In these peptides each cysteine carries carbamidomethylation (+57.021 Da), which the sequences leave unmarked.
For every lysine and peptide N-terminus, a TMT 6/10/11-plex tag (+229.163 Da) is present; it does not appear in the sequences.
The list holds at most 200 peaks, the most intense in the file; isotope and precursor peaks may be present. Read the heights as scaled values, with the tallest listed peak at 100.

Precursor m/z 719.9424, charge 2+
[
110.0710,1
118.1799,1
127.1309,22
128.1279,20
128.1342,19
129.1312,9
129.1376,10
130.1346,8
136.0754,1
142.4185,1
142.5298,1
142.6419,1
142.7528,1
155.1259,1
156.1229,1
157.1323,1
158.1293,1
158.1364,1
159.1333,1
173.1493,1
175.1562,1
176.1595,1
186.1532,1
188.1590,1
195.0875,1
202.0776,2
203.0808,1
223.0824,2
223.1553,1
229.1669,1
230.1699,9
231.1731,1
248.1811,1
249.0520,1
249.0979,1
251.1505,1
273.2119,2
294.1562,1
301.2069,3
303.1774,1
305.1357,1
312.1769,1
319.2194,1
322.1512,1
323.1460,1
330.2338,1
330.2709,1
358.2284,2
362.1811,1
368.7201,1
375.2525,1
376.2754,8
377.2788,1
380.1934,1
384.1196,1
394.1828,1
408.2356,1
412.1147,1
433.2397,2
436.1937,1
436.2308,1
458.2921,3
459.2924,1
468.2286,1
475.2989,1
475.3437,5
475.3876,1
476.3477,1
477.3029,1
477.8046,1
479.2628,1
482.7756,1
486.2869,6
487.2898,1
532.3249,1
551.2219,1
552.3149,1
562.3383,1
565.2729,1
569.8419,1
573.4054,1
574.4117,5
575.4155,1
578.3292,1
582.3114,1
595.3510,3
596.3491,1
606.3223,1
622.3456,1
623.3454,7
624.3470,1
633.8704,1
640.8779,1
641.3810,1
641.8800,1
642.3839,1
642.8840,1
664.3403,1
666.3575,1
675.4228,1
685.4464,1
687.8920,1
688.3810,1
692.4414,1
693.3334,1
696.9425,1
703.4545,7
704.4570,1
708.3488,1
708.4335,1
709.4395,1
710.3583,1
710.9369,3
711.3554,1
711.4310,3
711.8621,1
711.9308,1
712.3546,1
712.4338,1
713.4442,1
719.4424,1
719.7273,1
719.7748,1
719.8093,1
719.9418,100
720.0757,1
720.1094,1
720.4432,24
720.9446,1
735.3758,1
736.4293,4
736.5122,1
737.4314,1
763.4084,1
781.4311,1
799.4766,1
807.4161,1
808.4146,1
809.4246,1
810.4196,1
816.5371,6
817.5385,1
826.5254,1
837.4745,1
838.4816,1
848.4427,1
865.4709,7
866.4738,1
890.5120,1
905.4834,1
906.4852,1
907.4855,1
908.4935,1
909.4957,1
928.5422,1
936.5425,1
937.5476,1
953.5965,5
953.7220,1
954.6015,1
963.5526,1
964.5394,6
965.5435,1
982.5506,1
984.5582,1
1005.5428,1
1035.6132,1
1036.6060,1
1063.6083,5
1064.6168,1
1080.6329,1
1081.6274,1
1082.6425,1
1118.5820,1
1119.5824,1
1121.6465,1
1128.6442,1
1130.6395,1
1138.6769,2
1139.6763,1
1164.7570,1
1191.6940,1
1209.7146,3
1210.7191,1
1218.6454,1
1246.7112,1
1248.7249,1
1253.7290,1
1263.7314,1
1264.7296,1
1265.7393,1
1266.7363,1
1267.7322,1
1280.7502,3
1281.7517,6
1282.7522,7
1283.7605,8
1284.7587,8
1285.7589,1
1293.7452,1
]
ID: AGQHLEVVK [confident]
PTMs: only the fixed ones; Formula: C59[13C]8H113N15[15N]2O17; Precursor mass error: -0.5 ppm; Backbone bonds with an ion: 8 of 8; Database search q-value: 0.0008; From protein: Triosephosphate isomerase (tpiA, A0A411DQL2); Neutral mass: 1437.870 Da; Residues whose order the peaks leave open: none
Explained peaks:
110.0710  H immonium
127.1309  reporter
128.1279  reporter
128.1342  reporter
129.1312  reporter
129.1376  reporter
130.1346  reporter
223.1553  internal HL-CO
230.1699  cleaved tag
231.1731  cleaved tag iso1
251.1505  internal HL
273.2119  a1
301.2069  b1
312.1769  b4²⁺
323.1460  internal GQH
330.2338  a2
358.2284  b2
362.1811  internal HLE-H2O
368.7201  b5²⁺
376.2754  y1
377.2788  y1 iso1
380.1934  internal HLE
433.2397  b6²⁺
436.2308  internal GQHL
458.2921  a3
459.2924  a3 iso1
475.3437  y2
476.3477  y2 iso1
477.3029  y6²⁺
477.8046  y6²⁺ iso1
479.2628  internal HLEV
482.7756  b7²⁺
486.2869  b3
487.2898  b3 iso1
532.3249  y7-H2O²⁺
569.8419  y8²⁺
574.4117  y3
575.4155  y3 iso1
595.3510  a4
596.3491  a4 iso1
606.3223  b4-NH3
623.3454  b4
624.3470  b4 iso1
685.4464  y4-H2O
703.4545  y4
704.4570  y4 iso1
708.4335  a5
709.4395  a5 iso1
710.9369  prec-H2O²⁺
711.4310  prec-NH3²⁺
711.9308  prec-NH3²⁺ iso1
712.4338  prec-NH3²⁺ iso2
719.9418  prec²⁺
720.4432  prec²⁺ iso1
720.9446  prec²⁺ iso2
736.4293  b5
737.4314  b5 iso1
816.5371  y5
817.5385  y5 iso1
837.4745  a6
838.4816  a6 iso1
848.4427  b6-NH3
865.4709  b6
866.4738  b6 iso1
936.5425  a7
937.5476  a7 iso1
953.5965  y6
954.6015  y6 iso1
964.5394  b7
965.5435  b7 iso1
1035.6132  a8
1063.6083  b8
1064.6168  b8 iso1
1121.6465  y8-NH3
1138.6769  y8
1139.6763  y8 iso1

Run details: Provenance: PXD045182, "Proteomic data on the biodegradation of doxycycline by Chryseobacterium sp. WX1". In terms of species, the sample is from Chryseobacterium sp. P567. Experimental condition: strain: WX1; material: cells; time: 24 h; medium: doxycycline degradation medium. Digestion enzyme: trypsin. Fragmentation: HCD; instrument: Orbitrap Exploris 480.